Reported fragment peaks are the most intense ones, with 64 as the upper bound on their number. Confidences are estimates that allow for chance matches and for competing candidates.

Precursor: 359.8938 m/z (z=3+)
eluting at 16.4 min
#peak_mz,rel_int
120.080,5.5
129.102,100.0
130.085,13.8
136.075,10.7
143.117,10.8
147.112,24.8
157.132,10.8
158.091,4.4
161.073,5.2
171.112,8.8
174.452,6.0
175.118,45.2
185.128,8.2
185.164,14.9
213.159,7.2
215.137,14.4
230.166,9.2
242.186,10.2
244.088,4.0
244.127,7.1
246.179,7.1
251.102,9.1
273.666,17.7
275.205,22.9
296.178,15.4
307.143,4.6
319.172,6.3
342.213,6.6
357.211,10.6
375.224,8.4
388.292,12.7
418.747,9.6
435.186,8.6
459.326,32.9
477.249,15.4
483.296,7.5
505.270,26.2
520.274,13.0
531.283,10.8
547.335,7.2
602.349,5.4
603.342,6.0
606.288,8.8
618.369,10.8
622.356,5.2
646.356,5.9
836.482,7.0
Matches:
1. LKDYVAIKK, probability 0.99
PTMs: none
Intensity explained: 45%
Protein match: STE20-related kinase adapter protein strd-1 (strd-1, G5ECN5)
Residues: 75-83
Neutral mass: 1076.660 Da
Stretches of unproven order: L1-K2
Interpreted peaks: y1 +K 147.11; y2 +K 275.21; y3 +I 388.29; y4 +A 459.33; y4^2 230.17; y7 +DYV 836.48; y7^2 418.75; b2 +LK 242.19; b3 +D 357.21; b4 +Y 520.27; y1-H2O 129.10; y1-NH3 130.09; imm Y 136.08

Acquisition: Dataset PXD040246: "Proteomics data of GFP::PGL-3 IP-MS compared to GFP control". organism=Caenorhabditis elegans. Proteins were subjected to digestion with trypsin. Mass spectrometer: Orbitrap Exploris 480. Fragmentation method: HCD.